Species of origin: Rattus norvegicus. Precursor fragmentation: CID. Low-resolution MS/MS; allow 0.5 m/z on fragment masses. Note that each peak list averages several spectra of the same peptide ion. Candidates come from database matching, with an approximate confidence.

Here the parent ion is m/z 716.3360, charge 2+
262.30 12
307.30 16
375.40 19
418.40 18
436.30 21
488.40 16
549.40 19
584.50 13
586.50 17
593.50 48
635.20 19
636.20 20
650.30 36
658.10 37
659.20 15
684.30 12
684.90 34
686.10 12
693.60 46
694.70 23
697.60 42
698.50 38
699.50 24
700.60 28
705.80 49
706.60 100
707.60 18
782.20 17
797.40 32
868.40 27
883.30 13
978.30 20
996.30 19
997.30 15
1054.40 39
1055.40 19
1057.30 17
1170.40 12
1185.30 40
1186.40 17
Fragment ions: 307.30 is y2 +C(cam)K | 436.30 is y3 +E | 549.40 is y4 +I | 650.30 is y5 +T | 797.40 is y6 +F | 868.40 is y7 +A | 1054.40 is y9 +GE | 1185.30 is y10 +M | 593.50 is y10++ | 635.20 is b6 | 782.20 is b7 +F | 883.30 is b8 +T | 996.30 is b9 +I | 1055.40 is y9 13C | 1186.40 is y10 13C
Proposed peptide: VFMGEAFTIEC(cam)K [almost certain]
Modifications: carbamidomethylation on C11; Formula: C64H98N14O19S2; Monoisotopic mass: 1430.6574 Da; Explained intensity: 37%; Backbone bonds with an ion: 8 of 11; Order not shown by the fragments: V1-F2, G4-E5, C11-K12